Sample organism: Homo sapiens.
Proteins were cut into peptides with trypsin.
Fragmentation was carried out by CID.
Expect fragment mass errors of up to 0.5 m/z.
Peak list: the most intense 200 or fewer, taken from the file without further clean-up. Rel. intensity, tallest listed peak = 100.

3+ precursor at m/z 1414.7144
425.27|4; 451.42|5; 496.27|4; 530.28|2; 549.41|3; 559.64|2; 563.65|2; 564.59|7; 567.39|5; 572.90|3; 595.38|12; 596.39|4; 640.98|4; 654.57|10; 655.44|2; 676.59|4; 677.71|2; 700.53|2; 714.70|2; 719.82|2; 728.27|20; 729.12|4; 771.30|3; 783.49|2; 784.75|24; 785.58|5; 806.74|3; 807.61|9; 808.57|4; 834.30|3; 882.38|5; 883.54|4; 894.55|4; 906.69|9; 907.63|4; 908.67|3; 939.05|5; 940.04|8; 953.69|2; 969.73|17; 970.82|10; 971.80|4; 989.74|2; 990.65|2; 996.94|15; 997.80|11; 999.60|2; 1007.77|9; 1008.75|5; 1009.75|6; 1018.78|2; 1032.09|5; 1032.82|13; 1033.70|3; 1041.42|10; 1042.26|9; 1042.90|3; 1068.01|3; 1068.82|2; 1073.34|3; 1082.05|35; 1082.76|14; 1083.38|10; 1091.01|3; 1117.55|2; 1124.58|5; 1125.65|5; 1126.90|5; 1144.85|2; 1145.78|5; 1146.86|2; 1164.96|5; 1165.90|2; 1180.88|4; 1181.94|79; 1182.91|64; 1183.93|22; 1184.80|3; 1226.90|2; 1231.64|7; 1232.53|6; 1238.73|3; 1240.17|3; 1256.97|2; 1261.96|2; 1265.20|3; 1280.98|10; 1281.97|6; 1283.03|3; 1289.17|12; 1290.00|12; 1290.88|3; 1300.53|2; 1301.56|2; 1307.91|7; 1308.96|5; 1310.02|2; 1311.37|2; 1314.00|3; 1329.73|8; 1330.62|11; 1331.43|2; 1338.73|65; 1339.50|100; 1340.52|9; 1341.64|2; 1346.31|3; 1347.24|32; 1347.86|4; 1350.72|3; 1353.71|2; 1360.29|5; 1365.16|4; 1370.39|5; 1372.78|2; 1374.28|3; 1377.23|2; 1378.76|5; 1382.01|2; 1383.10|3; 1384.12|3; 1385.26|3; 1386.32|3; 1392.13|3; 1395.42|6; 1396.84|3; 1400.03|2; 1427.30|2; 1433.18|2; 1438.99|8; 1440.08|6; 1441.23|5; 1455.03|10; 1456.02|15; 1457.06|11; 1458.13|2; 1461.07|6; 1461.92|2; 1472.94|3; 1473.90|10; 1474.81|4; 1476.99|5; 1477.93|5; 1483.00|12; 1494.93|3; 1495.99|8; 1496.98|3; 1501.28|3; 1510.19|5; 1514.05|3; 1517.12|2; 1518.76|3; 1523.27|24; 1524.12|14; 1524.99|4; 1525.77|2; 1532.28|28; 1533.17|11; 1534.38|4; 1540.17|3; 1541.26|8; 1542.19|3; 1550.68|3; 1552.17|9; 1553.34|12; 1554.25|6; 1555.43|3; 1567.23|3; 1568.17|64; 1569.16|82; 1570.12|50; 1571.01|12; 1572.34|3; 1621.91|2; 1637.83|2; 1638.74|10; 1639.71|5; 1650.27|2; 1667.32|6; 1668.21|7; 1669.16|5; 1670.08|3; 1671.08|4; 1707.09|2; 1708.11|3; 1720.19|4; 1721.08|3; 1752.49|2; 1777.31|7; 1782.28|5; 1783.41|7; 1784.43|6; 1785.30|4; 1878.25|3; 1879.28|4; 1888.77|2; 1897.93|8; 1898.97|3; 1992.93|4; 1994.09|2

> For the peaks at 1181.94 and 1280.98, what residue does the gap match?
The match is valine (V): gap 99.04, residue mass 99.07.

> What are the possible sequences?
{"(+304.21)-GTNVMVTHYFLPPDDAVPSDDDLGTVPDYNQLK(+304.21)": "99%"}

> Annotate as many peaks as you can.
y2 at 564.59 | y4 at 806.74 | y5 at 969.73 | y7 at 1181.94 | y8 at 1280.98 | y9 at 1382.01 | y10 at 1438.99 | y11 at 1552.17 | y13 at 1782.28 | y16(2+) at 1041.42 | b4 at 676.59 | b5 at 807.61 | b6 at 906.69 | b7 at 1007.77 | b8 at 1144.85 | b9 at 1307.91 | b9(2+) at 654.57 | b10 at 1455.03 | b10(2+) at 728.27 | b11 at 1568.17 | b11(2+) at 784.75 | b15(2+) at 996.94 | b17(2+) at 1082.05 | b4 iso1 at 677.71 | b5 iso1 at 808.57 | b6 iso1 at 907.63 | y5 iso1 at 970.82 | b7 iso1 at 1008.75 | y7 iso1 at 1182.91 | y8 iso1 at 1281.97 | b9 iso1 at 1308.96 | y10 iso1 at 1440.08